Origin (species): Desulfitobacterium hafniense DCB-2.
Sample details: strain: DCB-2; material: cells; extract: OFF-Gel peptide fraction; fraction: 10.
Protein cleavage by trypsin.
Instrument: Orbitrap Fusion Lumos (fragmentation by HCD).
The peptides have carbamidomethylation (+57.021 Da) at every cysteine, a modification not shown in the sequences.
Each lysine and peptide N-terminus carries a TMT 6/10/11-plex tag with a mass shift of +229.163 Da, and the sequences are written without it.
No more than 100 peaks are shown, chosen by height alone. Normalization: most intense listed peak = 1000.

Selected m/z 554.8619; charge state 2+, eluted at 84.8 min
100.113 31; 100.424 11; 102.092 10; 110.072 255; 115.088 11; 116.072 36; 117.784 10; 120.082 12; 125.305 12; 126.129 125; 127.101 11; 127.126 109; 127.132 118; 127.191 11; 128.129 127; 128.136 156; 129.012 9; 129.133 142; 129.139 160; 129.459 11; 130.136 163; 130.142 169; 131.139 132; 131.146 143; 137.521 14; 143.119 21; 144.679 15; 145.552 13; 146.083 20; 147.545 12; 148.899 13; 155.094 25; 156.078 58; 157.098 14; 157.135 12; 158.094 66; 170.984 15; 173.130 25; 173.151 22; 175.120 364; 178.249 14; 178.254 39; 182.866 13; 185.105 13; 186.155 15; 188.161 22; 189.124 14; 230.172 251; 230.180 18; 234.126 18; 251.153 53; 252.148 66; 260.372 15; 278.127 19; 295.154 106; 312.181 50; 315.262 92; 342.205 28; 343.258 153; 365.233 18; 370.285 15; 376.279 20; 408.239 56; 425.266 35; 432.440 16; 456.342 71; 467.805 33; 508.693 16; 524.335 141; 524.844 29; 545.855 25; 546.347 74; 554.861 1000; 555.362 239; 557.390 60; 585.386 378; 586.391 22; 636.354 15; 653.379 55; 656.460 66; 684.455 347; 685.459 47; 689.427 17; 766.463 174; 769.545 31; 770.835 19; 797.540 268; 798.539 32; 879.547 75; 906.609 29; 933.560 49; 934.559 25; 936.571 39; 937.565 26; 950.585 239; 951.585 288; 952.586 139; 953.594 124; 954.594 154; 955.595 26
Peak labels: 175.120 -> y1 +R, 312.181 -> y2 +H, 425.266 -> y3 +L, 524.335 -> y4 +V, 653.379 -> y5 +E, 766.463 -> y6 +L, 343.258 -> b1 +L, 456.342 -> b2 +L, 585.386 -> b3 +E, 684.455 -> b4 +V, 797.540 -> b5 +L, 467.805 -> b6 2+ +H, 158.094 -> y1-NH3, 295.154 -> y2-NH3, 408.239 -> y3-NH3, 636.354 -> y5-NH3, 315.262 -> a1, 557.390 -> a3, 656.460 -> a4, 769.545 -> a5, 545.855 -> prec-H2O 2+, 546.347 -> prec-NH3 2+, 554.861 -> prec 2+, 251.153 -> internal LH, 342.205 -> internal LEV, 110.072 -> immonium H, 230.172 -> intact tag, 126.129 -> reporter, 127.126 -> reporter, 127.132 -> reporter, 128.129 -> reporter, 128.136 -> reporter, 129.133 -> reporter, 129.139 -> reporter, 130.136 -> reporter, 130.142 -> reporter, 131.139 -> reporter, 131.146 -> reporter, 555.362 -> prec 2+ isotope, 586.391 -> b3 isotope, 685.459 -> b4 isotope, 798.539 -> b5 isotope
Best hit: LLEVLHR - very likely / LIEVIHR - long shot
Elemental formula: C48[13C]4H90N13[15N]O12 | Calculated mass: 1107.6967 Da | Matched intensity: 75% | Bonds covered: 6 of 6 | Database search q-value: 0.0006 | Neutral mass: 1107.709 Da | Order not shown by the fragments: none